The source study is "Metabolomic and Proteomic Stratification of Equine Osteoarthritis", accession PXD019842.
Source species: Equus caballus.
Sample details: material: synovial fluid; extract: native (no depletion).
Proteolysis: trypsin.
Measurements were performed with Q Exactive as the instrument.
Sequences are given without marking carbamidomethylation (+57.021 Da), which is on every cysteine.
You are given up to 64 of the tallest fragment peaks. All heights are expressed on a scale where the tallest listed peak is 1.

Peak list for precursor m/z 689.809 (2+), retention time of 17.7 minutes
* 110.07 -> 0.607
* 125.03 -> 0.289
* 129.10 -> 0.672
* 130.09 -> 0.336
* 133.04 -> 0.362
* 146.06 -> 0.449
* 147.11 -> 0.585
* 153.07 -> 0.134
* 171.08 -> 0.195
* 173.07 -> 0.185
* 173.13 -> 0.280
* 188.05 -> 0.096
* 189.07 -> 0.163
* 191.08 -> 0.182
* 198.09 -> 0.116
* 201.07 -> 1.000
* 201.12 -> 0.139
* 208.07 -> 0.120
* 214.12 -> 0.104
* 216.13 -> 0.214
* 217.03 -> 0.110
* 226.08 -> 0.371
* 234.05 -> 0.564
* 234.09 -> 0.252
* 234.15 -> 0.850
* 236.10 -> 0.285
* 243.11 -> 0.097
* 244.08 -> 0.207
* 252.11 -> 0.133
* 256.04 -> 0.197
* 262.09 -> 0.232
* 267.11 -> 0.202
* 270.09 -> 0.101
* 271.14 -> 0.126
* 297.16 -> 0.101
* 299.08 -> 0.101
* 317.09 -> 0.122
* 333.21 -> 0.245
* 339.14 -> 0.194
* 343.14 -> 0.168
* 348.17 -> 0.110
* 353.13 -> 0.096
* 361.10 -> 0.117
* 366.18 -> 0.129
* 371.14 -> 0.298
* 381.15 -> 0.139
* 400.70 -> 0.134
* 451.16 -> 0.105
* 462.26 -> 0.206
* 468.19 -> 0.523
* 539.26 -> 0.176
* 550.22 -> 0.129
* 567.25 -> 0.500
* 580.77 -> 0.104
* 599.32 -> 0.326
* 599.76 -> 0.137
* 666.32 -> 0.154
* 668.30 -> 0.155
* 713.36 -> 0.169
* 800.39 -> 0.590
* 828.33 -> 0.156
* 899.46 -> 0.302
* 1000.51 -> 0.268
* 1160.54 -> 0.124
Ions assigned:
147.11 → y1
234.15 → y2
333.21 → y3
462.26 → y4
599.32 → y5
713.36 → y6
800.39 → y7
400.70 → y7^2
899.46 → y8
1000.51 → y9
1160.54 → y10
580.77 → y10^2
129.10 → y1-18
130.09 → y1-17
216.13 → y2-18
361.10 → b2-18
191.08 → a1
339.14 → internal SNH
348.17 → internal HEV-18
366.18 → internal HEV
381.15 → internal NHE
468.19 → internal SNHE
110.07 → immonium H
133.04 → immonium C(cam)
Sequences that fit:
1. W(+31.99)CTVSNHEVSK - probable
Calculated monoisotopic mass: 1377.5983 Da | Cleavages seen: 10 of 10